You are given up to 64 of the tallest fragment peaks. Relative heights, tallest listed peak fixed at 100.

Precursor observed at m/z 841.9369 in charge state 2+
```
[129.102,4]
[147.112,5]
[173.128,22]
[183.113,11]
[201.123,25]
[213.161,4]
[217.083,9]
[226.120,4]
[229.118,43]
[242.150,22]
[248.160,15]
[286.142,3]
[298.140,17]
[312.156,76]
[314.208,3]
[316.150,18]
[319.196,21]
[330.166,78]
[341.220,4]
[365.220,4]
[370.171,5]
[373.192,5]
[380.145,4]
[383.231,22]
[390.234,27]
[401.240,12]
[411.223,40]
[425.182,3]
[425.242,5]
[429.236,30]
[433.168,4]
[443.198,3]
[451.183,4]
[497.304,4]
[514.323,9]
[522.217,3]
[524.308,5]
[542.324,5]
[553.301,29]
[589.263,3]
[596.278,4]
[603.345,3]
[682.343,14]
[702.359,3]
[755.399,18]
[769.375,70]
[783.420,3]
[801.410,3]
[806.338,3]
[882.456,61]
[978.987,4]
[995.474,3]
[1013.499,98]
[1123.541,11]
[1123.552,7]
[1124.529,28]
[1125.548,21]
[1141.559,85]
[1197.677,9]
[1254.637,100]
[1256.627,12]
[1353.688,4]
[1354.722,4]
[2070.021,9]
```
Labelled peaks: 129.102 y1-H2O | 147.112 y1 | 201.123 a2 | 213.161 int. VL | 217.083 int. DT | 229.118 b2 | 242.150 int. LQ | 248.160 y2 | 298.140 int. DTV-H2O | 312.156 b3-H2O | 314.208 int. TVL | 316.150 int. DTV | 319.196 y3 | 330.166 b3 | 341.220 int. VLQ | 373.192 int. LQM | 380.145 int. SEY | 390.234 y4 | 401.240 a4 | 411.223 b4-H2O | 429.236 b4 | 451.183 int. SEYA | 514.323 a5 | 524.308 b5-H2O | 542.324 b5 | 553.301 y5 | 682.343 y6 | 769.375 y7 | 783.420 b7-H2O | 801.410 b7 | 882.456 y8 | 995.474 y9-H2O | 1013.499 y9 | 1123.541 y10-H2O | 1124.529 y10-NH3 | 1141.559 y10 | 1254.637 y11 | 1353.688 y12
ID: LDTVLQMLSEYAATK (confidence 99%)
Molecular formula: C74H123N17O25S | Theoretical neutral mass: 1681.8597 Da | Precursor mass error: -0.3 ppm | Share of listed intensity explained: 84% | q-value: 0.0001 | Source protein: Piwi-like protein Siwi (LOC113497222, A0A7E5VWI4) | Residues: 319-333 | Protein's organism: Trichoplusia ni | Residues the ladder does not order: L1-D2

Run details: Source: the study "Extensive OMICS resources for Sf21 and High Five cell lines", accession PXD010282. Species listed for the study: Spodoptera frugiperda and Trichoplusia ni. Enzyme used for proteolysis: trypsin. Peaks come from MaxQuant's processed lists, in which most multiply charged fragments are given as 1+.